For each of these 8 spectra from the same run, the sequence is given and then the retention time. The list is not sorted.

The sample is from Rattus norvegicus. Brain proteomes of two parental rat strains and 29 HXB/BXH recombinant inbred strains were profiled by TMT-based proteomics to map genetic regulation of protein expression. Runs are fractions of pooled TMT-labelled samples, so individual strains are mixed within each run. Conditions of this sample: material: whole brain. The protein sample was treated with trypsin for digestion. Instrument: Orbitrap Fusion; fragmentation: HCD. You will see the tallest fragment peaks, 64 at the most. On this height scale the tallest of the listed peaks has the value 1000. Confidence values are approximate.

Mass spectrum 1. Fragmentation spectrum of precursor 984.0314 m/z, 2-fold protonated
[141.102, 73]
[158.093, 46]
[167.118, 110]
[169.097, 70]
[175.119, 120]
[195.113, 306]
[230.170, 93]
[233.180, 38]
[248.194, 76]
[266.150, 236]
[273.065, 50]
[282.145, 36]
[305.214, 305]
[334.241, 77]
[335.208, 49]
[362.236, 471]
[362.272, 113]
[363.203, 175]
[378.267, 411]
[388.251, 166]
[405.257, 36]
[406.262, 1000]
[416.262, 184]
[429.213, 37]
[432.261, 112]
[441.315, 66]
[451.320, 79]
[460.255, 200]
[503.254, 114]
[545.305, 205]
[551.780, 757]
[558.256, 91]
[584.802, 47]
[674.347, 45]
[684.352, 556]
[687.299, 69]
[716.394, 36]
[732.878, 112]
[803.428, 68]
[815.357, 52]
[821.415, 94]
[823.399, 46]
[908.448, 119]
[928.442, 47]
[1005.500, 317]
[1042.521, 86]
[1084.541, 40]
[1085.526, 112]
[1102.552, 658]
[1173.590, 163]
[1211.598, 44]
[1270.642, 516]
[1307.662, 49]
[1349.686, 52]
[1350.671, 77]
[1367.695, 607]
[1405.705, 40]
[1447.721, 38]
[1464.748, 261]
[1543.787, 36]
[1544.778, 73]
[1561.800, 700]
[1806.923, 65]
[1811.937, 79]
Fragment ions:
175.119,y1
416.262,y3
545.305,y4
674.347,y5
821.415,y6
908.448,y7
1005.500,y8
503.254,y8(2+)
1102.552,y9
551.780,y9(2+)
1173.590,y10
1270.642,y11
1367.695,y12
684.352,y12(2+)
1464.748,y13
732.878,y13(2+)
1561.800,y14
406.262,b1
158.093,y1-17
1084.541,y9-18
1085.526,y9-17
1349.686,y12-18
1350.671,y12-17
1447.721,y13-17
1543.787,y14-18
1544.778,y14-17
378.267,a1
141.102,internal PA-28
167.118,internal PP-28
169.097,internal PA
195.113,internal PP
266.150,internal PPA
282.145,internal PPS
363.203,internal PPPA
429.213,internal PPSF
460.255,internal PPPPA
558.256,internal PPSFE
687.299,internal PPSFEE
305.214,cleaved tag
Leading candidate: (tmtpro)-TPPPPAPPSFEEQLR (confidence 99%)
RT: 47.9 min

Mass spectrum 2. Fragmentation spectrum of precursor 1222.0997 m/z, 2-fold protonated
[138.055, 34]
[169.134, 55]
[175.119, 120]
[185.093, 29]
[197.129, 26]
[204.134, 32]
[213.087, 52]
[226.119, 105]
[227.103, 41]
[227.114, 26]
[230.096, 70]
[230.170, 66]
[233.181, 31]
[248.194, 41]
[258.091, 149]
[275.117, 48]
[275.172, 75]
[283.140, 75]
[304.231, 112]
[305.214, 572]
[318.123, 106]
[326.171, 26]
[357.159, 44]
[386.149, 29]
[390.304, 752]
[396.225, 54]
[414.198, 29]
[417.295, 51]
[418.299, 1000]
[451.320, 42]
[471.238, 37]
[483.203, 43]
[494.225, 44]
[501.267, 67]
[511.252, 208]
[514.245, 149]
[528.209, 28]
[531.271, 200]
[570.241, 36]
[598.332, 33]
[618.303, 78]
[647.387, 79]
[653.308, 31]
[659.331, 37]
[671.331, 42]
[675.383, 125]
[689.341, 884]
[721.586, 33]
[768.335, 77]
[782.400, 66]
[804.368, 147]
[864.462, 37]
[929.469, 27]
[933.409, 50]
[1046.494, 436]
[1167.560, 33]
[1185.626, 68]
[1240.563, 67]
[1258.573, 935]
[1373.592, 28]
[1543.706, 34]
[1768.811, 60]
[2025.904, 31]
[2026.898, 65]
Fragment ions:
175.119,y1
531.271,y4
618.303,y5
689.341,y6
804.368,y7
933.409,y8
1046.494,y9
1258.573,y11
1373.592,y12
1543.706,y14
1768.811,y16
2025.904,y18
418.299,b1
675.383,b3
1185.626,b8
318.123,y2-17
514.245,y4-17
671.331,y6-18
1240.563,y11-18
390.304,a1
647.387,a3
169.134,internal PV-28
185.093,internal SP
197.129,internal PV
213.087,internal DP
226.119,internal PQ
230.096,internal PC(cam)-28
258.091,internal PC(cam)
283.140,internal PQG
326.171,internal LDP
357.159,internal PVC(cam)
386.149,internal C(cam)PQ
396.225,internal PQGL
414.198,internal QGLD
483.203,internal PC(cam)PQ
511.252,internal PQGLD
570.241,internal PDIED
653.308,internal PC(cam)PQGL
305.214,cleaved tag
2026.898,y18 iso1
Leading candidate: (tmtpro)-LPC(cam)PQGLDPDIEDASPVC(cam)R (confidence 99%)
RT: 61.7 min

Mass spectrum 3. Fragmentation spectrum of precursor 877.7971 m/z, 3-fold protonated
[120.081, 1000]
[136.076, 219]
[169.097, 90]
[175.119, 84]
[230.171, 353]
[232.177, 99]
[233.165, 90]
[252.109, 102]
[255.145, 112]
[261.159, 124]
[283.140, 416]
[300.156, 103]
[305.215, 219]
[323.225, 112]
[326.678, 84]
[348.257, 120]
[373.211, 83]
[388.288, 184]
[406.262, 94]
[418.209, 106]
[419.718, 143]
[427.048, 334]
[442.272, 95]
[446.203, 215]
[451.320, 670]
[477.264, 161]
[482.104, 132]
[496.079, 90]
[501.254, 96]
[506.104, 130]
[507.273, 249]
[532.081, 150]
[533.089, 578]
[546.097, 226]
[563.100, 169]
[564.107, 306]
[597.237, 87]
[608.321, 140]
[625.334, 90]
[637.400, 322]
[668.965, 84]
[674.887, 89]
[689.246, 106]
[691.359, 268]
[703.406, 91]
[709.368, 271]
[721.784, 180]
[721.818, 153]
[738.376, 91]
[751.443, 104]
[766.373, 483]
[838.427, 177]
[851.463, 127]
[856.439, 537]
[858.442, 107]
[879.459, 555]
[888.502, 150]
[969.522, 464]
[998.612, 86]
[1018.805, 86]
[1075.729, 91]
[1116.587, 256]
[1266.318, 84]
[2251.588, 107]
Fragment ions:
451.320,y1
637.400,y2
751.443,y3
888.502,y4
507.273,b2
608.321,b3
709.368,b4
856.439,b5
969.522,b6
1116.587,b7
691.359,b4-18
838.427,b5-18
120.081,imm F
305.215,cleaved tag
Leading candidate: (tmtpro)-SDTTFLFLVGQDDHNWK(tmtpro) (confidence 99%)
RT: 76.1 min

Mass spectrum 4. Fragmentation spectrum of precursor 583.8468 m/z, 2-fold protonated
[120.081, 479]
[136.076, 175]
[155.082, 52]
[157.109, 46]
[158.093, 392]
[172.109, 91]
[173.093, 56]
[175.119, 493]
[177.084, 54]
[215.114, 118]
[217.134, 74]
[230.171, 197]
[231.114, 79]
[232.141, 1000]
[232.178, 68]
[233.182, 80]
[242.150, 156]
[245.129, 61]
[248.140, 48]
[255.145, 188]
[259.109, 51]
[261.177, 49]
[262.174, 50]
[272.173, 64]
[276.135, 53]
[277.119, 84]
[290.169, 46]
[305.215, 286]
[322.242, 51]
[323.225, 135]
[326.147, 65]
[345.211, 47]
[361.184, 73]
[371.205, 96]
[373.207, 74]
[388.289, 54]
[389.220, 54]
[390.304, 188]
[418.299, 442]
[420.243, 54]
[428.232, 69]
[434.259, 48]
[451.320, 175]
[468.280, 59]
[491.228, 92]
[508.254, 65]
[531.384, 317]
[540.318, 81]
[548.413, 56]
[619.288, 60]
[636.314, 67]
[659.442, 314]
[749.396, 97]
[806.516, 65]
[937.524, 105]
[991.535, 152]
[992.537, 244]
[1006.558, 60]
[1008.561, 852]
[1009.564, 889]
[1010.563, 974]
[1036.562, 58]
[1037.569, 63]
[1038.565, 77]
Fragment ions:
175.119,y1
232.141,y2
361.184,y3
508.254,y4
636.314,y5
749.396,y6
418.299,b1
531.384,b2
659.442,b3
806.516,b4
157.109,y1-18
158.093,y1-17
215.114,y2-17
491.228,y4-17
619.288,y5-17
390.304,a1
389.220,internal LQF
120.081,imm F
305.215,cleaved tag
Leading candidate: (tmtpro)-LLQFEGR (confidence 99%)
RT: 45.8 min

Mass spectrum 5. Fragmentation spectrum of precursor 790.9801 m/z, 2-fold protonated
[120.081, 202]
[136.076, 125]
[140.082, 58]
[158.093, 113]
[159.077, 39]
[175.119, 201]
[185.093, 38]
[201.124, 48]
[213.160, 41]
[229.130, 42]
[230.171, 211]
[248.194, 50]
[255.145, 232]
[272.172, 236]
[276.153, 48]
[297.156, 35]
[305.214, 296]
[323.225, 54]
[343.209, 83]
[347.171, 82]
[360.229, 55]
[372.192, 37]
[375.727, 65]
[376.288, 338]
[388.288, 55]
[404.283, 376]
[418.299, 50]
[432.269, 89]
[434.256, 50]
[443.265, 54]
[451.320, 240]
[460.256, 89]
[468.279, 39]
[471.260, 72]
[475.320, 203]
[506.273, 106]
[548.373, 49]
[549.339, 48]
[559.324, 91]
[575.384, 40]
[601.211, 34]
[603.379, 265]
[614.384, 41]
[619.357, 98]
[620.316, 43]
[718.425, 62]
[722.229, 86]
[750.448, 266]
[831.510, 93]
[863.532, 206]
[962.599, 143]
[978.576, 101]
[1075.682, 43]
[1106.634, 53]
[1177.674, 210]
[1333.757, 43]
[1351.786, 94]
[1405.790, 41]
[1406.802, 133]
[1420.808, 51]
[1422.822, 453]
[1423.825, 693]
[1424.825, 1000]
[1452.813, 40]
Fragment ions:
175.119,y1
272.172,y2
343.209,y3
506.273,y4
619.357,y5
718.425,y6
831.510,y7
978.576,y8
1106.634,y9
1177.674,y10
404.283,b1
475.320,b2
603.379,b3
750.448,b4
863.532,b5
962.599,b6
1075.682,b7
158.093,y1-17
255.145,y2-17
376.288,a1
575.384,a3
213.160,internal LV
347.171,internal AQF
360.229,internal FLV
460.256,internal AQFL
120.081,imm F
136.076,imm Y
305.214,cleaved tag
Leading candidate: (tmtpro)-VAQFLVIYAPR (confidence 99%)
RT: 79.1 min

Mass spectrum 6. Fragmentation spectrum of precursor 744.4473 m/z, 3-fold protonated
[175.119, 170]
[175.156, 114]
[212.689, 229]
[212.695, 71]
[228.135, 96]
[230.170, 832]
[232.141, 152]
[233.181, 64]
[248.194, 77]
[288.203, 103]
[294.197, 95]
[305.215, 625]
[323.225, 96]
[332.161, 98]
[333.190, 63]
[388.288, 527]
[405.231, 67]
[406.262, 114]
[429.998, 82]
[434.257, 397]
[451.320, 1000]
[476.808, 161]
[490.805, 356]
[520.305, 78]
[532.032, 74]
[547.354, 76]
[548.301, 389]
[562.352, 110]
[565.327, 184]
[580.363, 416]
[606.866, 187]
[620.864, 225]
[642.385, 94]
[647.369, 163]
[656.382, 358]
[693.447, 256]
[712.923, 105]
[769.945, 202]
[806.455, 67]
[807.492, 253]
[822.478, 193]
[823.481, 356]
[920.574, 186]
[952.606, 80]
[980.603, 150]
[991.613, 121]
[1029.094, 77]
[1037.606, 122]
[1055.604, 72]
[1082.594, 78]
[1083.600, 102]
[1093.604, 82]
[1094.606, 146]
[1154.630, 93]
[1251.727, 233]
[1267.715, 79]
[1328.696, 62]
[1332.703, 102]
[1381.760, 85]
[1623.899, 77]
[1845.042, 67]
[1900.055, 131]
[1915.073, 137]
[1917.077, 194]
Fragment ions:
451.320,y1
580.363,y2
693.447,y3
807.492,y4
920.574,y5
991.613,y6
1251.727,y8
434.257,b1
548.301,b2
980.603,b3
490.805,b3(2+)
620.864,b5(2+)
656.382,b6(2+)
712.923,b7(2+)
769.945,b8(2+)
562.352,y2-18
406.262,a1
520.305,a2
952.606,a3
228.135,internal LN
332.161,internal PYA
547.354,internal NK(tmtpro)
305.215,cleaved tag
Leading candidate: (tmtpro)-ENK(tmtpro)PYALNLEK(tmtpro) (confidence 99%)
RT: 40.8 min

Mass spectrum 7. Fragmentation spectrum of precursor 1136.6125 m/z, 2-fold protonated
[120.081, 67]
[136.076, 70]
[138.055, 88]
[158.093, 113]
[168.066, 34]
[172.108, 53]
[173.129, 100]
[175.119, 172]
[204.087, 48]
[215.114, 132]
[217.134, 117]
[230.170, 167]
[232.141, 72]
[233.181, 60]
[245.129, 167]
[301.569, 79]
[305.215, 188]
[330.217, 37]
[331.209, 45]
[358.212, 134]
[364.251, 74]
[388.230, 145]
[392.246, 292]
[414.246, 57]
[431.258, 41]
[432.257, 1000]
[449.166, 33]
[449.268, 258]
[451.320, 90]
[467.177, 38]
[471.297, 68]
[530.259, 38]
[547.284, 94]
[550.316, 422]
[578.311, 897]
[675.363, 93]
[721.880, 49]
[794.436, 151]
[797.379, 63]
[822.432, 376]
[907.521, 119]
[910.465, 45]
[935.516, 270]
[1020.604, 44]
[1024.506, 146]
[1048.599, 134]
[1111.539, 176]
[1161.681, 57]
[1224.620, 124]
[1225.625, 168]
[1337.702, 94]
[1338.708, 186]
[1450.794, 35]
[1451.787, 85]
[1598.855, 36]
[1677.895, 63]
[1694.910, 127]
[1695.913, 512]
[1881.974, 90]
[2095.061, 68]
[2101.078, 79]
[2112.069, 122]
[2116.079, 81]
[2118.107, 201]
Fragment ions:
175.119,y1
232.141,y2
331.209,y3
432.257,y4
547.284,y5
797.379,y7
910.465,y8
1024.506,y10
1111.539,y11
1224.620,y12
1337.702,y13
1450.794,y14
1694.910,y16
392.246,b1
449.268,b2
578.311,b3
675.363,b4
822.432,b5
935.516,b6
1048.599,b7
1161.681,b8
158.093,y1-17
215.114,y2-17
414.246,y4-18
530.259,y5-17
1677.895,y16-17
431.258,b2-18
364.251,a1
550.316,a3
794.436,a5
907.521,a6
1020.604,a7
217.134,internal PF-28
245.129,internal PF
358.212,internal PFI
467.177,internal SYDT
471.297,internal PFII
120.081,imm F
136.076,imm Y
305.215,cleaved tag
1225.625,y12 iso1
Leading candidate: (tmtpro)-SGEPFIILSGGLSYDTVGR (confidence 99%)
RT: 80.6 min

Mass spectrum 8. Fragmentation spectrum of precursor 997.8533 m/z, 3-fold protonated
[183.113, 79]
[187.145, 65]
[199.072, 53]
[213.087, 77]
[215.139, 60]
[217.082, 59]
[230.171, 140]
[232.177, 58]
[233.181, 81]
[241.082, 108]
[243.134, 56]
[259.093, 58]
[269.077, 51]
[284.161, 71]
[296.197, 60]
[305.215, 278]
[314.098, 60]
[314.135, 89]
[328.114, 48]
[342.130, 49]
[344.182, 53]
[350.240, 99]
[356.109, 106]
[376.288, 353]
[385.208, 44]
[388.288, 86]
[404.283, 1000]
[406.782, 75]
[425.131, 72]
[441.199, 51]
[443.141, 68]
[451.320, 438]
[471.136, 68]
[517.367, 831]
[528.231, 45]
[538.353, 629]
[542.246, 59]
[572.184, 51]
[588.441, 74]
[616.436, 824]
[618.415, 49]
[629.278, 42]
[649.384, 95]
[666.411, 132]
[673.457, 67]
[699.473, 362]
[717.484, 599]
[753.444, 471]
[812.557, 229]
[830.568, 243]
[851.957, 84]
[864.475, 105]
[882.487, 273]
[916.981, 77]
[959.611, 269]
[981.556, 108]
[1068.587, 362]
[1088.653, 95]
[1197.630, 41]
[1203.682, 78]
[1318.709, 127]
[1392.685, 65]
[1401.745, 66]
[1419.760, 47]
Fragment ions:
451.320,y1
538.353,y2
666.411,y3
753.444,y4
882.487,y5
981.556,y6
1068.587,y7
1197.630,y8
404.283,b1
517.367,b2
616.436,b3
717.484,b4
830.568,b5
959.611,b6
1088.653,b7
1203.682,b8
1318.709,b9
1419.760,b10
649.384,y3-17
864.475,y5-18
699.473,b4-18
812.557,b5-18
1401.745,b10-18
376.288,a1
588.441,a3
187.145,internal TI-28
199.072,internal DT-18
215.139,internal TI
217.082,internal DT
241.082,internal EE-18
243.134,internal IE
259.093,internal EE
344.182,internal TIE
305.215,cleaved tag
Leading candidate: (tmtpro)-VLVTIEEDDTVM(ox)EESVESQSK(tmtpro) (confidence 90%)
RT: 54.5 min